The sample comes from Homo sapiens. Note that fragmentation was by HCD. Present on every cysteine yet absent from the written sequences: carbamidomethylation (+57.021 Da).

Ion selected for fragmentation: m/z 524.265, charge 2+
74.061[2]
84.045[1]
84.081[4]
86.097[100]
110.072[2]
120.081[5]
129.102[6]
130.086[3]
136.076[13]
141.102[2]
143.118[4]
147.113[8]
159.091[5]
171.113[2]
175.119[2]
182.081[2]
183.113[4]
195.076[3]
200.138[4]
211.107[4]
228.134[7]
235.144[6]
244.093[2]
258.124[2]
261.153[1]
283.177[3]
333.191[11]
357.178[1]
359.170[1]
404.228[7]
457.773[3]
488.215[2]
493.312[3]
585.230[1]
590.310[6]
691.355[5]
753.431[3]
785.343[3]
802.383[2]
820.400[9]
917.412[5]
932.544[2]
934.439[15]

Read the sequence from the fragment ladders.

The precursor sits at m/z 524.265 with charge 2+, so the neutral mass is 1046.515 Da.

The y series goes from the C-terminus, and its starting value is water plus a proton (19.018):
y1 147.113: +128.095 = K
y2 333.191: +186.078 = W
y3 404.228: +71.037 = A
y4 590.310: +186.082 = W
y5 691.355: +101.045 = T
y6 820.400: +129.045 = E
y7 934.439: +114.039 = N
Remaining mass between the last y ion and MH+: 113.08 = L/I

Beginning at a proton (1.007), read the b ions from the N-terminus:
b2 228.134: +227.127 = tentatively A + R, or L/I + N, or Q + V, order unknown
b3 357.178: +129.044 = E

It matches INETWAWK, which is 1046.519 Da by calculation. The ladders do not distinguish L from I.

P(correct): 0.99
Peaks accounted for:
74.061: imm. T
84.045: imm. E-H2O
84.081: imm. K-NH3
86.097: imm. L/I
129.102: y1-H2O
130.086: y1-NH3
147.113: y1
159.091: imm. W
200.138: a2
211.107: b2-NH3
228.134: b2
244.093: internal-NE
258.124: internal-WA
333.191: y2
357.178: b3
359.170: internal-TWA
404.228: y3
488.215: internal-ETWA
590.310: y4
691.355: y5
802.383: y6-H2O
820.400: y6
917.412: y7-NH3
934.439: y7